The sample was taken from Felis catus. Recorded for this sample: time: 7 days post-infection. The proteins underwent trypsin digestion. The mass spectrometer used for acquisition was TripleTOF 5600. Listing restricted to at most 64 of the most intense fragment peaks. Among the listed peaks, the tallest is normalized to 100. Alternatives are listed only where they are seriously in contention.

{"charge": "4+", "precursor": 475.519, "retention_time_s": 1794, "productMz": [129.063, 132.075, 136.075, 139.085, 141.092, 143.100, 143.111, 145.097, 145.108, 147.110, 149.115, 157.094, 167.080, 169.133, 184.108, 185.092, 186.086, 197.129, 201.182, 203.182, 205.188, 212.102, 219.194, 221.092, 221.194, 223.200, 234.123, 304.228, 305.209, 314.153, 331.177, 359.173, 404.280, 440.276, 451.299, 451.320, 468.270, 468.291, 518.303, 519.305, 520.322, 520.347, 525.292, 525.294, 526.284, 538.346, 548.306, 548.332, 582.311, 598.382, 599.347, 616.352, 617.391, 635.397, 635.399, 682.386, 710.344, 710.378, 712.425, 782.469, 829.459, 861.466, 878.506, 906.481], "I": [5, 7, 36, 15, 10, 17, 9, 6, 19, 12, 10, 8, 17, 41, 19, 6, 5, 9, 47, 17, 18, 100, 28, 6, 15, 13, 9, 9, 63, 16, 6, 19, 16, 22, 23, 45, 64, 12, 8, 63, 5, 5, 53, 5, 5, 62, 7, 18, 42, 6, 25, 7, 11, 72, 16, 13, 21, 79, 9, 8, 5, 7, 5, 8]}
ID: (itraq8)-YGGQPVPNFPSK(itraq8)
Estimated probability: 0.99
Formula: C74[13C]14H135N21[15N]2O23
Monoisotopic mass: 1898.0512 Da
Matched intensity: 35%
Bonds covered: 9 of 11
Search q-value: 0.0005
Protein match: Calponin-homology (CH) domain-containing protein (FLNA, A0ABI7VSR4)
Residues: 1235-1246
Organism: Felis catus
Observed mass: 1898.047 Da
Residues whose order the peaks leave open: P5-V6, P7-N8
Fragment annotation: 710.378 b(4), 468.270 b(1), 305.209 whole tag, 538.346 y(2), 451.320 y(1), 582.311 b(3), 136.075 imm Y, 440.276 a(1), 635.399 y(3), 617.391 y(3)-H2O, 782.469 y(4), 906.481 b(6), 520.347 y(2)-H2O, 525.294 b(2), 878.506 y(5)-H2O